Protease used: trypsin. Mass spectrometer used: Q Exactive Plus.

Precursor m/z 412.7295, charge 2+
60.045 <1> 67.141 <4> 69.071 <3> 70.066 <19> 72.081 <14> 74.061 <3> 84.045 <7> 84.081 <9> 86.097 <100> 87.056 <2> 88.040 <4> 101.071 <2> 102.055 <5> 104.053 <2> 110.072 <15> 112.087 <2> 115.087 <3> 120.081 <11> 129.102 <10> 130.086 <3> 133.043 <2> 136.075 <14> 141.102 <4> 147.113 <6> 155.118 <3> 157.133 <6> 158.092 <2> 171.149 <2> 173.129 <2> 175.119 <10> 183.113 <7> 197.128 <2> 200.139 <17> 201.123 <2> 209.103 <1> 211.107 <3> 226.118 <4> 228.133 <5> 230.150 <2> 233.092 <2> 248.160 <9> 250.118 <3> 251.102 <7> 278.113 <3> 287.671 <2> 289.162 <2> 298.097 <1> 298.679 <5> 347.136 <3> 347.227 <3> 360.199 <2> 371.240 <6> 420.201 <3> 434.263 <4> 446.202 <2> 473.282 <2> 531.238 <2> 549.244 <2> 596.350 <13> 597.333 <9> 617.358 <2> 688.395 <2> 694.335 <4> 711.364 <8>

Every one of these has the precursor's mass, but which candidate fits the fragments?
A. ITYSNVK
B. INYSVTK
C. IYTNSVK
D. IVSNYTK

Select B (INYSVTK). The counts of b and y ions that match are 2 for A, 6 for B, 2 for C and 3 for D.

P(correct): 99%
Peak labels: 86.097 immonium L/I; 200.139 a2; 136.075 immonium Y; 72.081 immonium V; 129.102 y1-H2O; 248.160 y2; 84.081 immonium K-NH3; 711.364 y6; 183.113 VT-H2O internal; 251.102 YS internal; 147.113 y1; 228.133 b2; 434.263 y4; 694.335 y6-NH3; 130.086 y1-NH3; 74.061 immonium T; 347.227 y3; 211.107 b2-NH3; 250.118 NY-CO internal; 278.113 NY internal; 87.056 immonium N; 230.150 y2-H2O; 173.129 VT-CO internal; 233.092 YS-H2O internal; 201.123 VT internal; 60.045 immonium S